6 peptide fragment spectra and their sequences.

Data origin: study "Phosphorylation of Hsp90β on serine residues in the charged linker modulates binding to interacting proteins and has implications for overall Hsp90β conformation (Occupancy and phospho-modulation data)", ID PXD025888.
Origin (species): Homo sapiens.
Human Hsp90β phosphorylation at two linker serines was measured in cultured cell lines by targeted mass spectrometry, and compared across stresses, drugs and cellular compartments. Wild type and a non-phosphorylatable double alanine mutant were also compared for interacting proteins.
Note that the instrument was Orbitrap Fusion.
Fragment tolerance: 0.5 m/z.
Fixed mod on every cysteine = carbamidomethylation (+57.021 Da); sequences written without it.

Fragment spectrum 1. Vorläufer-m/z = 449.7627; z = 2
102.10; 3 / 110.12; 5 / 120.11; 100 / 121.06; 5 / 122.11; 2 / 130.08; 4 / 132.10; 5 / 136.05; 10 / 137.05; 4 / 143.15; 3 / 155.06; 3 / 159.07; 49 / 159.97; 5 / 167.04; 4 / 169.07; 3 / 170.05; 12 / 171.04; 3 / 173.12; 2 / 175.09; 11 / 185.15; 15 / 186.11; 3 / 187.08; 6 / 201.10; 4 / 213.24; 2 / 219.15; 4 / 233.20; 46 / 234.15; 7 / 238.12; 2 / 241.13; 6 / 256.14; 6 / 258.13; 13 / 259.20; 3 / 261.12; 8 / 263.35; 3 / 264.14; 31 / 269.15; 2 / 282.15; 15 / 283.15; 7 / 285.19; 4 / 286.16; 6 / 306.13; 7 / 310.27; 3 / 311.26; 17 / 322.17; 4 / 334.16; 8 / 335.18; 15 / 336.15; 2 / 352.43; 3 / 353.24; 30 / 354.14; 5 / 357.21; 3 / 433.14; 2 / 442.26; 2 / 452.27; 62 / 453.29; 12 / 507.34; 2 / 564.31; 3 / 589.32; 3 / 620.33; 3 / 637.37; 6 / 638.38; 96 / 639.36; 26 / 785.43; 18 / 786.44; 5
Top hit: LFWVAPR(+10) (prob. 99%)
Formula: C39[13C]6H65N7[15N]4O8
Precursor error: +0.9 ppm
Peak identities:
120.11	imm(F)
159.07	imm(W)
185.15	y1
233.20	a2
261.12	b2
264.14	y2-H2O
282.15	y2
335.18	y3-H2O
353.24	y3
354.14	y3 iso1
452.27	y4
453.29	y4 iso1
589.32	a5
620.33	y5-H2O
638.38	y5
639.36	y5 iso1
785.43	y6
786.44	y6 iso1

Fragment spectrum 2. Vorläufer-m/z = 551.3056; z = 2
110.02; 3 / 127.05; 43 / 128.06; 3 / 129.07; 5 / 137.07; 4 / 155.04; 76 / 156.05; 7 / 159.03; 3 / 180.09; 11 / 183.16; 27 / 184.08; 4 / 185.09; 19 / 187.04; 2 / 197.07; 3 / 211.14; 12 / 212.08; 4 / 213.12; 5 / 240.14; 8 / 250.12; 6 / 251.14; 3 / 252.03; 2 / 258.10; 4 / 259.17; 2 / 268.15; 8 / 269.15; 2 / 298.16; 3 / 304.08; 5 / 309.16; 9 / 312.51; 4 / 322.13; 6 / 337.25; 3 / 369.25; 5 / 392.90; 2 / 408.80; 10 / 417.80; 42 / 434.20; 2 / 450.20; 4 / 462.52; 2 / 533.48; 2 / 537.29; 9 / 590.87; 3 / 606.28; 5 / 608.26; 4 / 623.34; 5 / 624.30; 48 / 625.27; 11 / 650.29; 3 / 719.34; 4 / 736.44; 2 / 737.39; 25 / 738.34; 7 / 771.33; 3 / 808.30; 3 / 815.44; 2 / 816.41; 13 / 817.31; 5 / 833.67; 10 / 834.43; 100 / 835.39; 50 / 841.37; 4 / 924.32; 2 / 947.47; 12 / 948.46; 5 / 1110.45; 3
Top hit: GPLPLSSQHR(+10) (prob. 99%)
Formula: C41[13C]6H78N12[15N]4O14
Precursor error: +0.0 ppm
Peak identities:
110.02	imm(H)
127.05	a2
137.07	b2-H2O
155.04	b2
185.09	y1
240.14	a3
250.12	b3-H2O
268.15	b3
322.13	y2
337.25	a4
369.25	y6++
408.80	y7-H2O++
417.80	y7++
450.20	y3
537.29	y4
606.28	y5-H2O
624.30	y5
625.27	y5 iso1
719.34	y6-H2O
737.39	y6
738.34	y6 iso1
816.41	y7-H2O
834.43	y7
835.39	y7 iso1
947.47	y8
948.46	y8 iso1

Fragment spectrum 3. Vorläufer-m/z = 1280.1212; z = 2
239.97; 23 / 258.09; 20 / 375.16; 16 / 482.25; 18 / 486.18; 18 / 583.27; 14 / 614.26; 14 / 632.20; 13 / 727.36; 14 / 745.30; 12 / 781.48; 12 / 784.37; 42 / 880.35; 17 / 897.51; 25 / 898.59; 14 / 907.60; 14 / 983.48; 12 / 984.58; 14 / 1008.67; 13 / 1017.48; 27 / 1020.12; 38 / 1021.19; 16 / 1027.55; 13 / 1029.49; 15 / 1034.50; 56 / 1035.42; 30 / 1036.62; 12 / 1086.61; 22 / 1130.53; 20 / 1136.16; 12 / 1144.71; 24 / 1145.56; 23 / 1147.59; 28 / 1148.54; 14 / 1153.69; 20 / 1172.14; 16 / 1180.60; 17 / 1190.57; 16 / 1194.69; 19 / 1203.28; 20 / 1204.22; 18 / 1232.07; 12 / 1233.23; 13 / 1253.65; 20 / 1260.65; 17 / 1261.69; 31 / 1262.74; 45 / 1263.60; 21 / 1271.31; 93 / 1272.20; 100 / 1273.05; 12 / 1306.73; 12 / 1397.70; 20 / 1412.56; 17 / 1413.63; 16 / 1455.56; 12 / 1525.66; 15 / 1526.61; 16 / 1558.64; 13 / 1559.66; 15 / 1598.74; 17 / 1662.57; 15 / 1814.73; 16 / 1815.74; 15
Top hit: EQMDQISESNHLIHLSNTNNVK(+8) (prob. 99%)
Formula: C99[13C]6H171N31[15N]2O39S
Precursor error: +0.2 ppm
Peak identities:
239.97	b2-H2O
258.09	b2
482.25	y4
486.18	b4-H2O
583.27	y5
614.26	b5-H2O
632.20	b5
727.36	b6-H2O
745.30	b6
784.37	y7
897.51	y8
898.59	y8 iso1
1017.48	y9-NH3
1034.50	y9
1035.42	y9 iso1
1130.53	y10-NH3
1147.59	y10
1148.54	y10 iso1
1153.69	b20++
1260.65	y11
1271.31	parent-H2O++
1397.70	y12
1412.56	b12
1413.63	b12 iso1
1525.66	b13
1526.61	b13 iso1
1598.74	y14

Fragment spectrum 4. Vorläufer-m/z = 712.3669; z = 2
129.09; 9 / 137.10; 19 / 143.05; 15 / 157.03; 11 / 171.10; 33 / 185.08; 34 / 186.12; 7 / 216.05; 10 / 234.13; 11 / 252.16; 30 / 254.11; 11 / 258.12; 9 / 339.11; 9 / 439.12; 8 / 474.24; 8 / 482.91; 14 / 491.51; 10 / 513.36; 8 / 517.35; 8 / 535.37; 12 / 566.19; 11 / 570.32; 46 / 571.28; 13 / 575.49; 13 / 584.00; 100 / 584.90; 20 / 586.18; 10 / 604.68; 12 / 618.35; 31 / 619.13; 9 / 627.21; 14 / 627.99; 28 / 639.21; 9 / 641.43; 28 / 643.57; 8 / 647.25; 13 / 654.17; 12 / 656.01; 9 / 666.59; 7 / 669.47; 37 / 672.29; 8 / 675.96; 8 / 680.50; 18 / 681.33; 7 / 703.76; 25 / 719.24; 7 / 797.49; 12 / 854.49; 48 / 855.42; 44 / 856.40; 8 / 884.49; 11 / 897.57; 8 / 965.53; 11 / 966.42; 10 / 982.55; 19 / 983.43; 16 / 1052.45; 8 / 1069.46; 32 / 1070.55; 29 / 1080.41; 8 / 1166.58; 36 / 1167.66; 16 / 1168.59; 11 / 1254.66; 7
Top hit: VASPSQGQVGSSSPK(+8) (prob. 99%)
Formula: C52[13C]6H98N16[15N]2O23
Precursor error: -0.1 ppm
Peak identities:
137.10	y1-H2O
143.05	a2
171.10	b2
234.13	y2-H2O
252.16	y2
258.12	b3
339.11	y3
482.91	y10-H2O++
513.36	y5
535.37	y11++
570.32	y6 or b6
584.00	y12++
618.35	y13-H2O++
627.21	b7 or y13++
669.47	y7
797.49	y8
854.49	y9
965.53	y10-NH3
982.55	y10
1069.46	y11
1166.58	y12
1167.66	y12 iso1

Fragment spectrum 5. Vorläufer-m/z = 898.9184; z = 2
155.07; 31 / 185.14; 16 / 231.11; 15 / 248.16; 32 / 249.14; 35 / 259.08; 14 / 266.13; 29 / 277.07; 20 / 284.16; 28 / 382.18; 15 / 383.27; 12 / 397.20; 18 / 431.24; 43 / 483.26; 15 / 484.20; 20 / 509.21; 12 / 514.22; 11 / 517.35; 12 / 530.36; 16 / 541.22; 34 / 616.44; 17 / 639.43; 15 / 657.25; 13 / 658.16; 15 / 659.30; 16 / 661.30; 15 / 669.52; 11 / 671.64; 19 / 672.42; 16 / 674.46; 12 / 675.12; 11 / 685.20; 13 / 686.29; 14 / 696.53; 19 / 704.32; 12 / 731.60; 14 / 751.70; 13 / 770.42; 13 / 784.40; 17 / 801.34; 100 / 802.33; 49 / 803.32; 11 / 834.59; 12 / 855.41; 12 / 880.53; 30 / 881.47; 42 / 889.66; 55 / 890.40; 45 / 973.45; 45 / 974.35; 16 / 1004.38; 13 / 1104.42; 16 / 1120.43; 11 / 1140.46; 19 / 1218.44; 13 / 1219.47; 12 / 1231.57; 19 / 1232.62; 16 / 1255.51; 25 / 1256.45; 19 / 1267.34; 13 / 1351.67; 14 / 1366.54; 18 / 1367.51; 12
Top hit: EFEK(+8)DK(+8)DDDEVFEK(+8) (prob. 99%)
Formula: C59[13C]18H113N11[15N]6O31
Precursor error: +0.5 ppm
Peak identities:
155.07	y1
249.14	a2
259.08	b2-H2O
266.13	y2-H2O
277.07	b2
284.16	y2
431.24	y3
514.22	a4
530.36	y4
657.25	b5
659.30	y5
696.53	y11++
834.59	y13++
889.66	parent-H2O++
1004.38	y8
1120.43	b9-H2O
1140.46	y9
1255.51	y10
1256.45	y10 iso1
1267.34	b10
1366.54	b11
1367.51	b11 iso1

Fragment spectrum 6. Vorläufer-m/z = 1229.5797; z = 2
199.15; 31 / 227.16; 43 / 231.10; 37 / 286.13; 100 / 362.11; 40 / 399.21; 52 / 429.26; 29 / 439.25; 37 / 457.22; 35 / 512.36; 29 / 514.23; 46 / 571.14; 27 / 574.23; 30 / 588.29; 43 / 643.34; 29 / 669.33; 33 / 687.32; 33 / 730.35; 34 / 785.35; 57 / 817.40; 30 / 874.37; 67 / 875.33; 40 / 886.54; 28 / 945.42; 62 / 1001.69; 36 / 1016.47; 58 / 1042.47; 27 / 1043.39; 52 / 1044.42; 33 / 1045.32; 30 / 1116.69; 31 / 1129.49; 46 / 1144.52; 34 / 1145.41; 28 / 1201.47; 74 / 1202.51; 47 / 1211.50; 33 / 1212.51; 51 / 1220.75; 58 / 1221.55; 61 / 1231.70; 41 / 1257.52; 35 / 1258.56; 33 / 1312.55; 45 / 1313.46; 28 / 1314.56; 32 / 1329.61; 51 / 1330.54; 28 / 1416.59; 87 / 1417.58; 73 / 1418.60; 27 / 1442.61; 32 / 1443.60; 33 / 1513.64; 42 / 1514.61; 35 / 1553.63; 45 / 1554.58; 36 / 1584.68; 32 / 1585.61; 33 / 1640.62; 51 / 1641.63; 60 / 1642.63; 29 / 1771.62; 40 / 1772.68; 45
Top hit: LLTEMVMSHSQGGAAAGSSEDLMK(+8) (prob. 99%)
Formula: C94[13C]6H168N26[15N]2O37S3
Precursor error: +0.8 ppm
Peak identities:
199.15	a2
227.16	b2
286.13	y2
399.21	y3
429.26	a4
439.25	b4-H2O
457.22	b4
514.23	y4
571.14	b5-NH3
588.29	b5
643.34	y5
669.33	b6-H2O
687.32	b6
730.35	y6
817.40	y7
874.37	y8
875.33	y8 iso1
886.54	y18++
945.42	y9
1001.69	y20++
1016.47	y10
1042.47	b9
1116.69	y22++
1129.49	b10
1144.52	y12
1145.41	y12 iso1
1201.47	y13
1202.51	y13 iso1
1220.75	parent-H2O++
1257.52	b11
1258.56	b11 iso1
1314.56	b12
1329.61	y14
1330.54	y14 iso1
1416.59	y15
1417.58	y15 iso1
1442.61	b14
1443.60	b14 iso1
1513.64	b15
1514.61	b15 iso1
1553.63	y16
1554.58	y16 iso1
1584.68	b16
1585.61	b16 iso1
1640.62	y17
1641.63	b17
1642.63	b17 iso1
1771.62	y18
1772.68	y18 iso1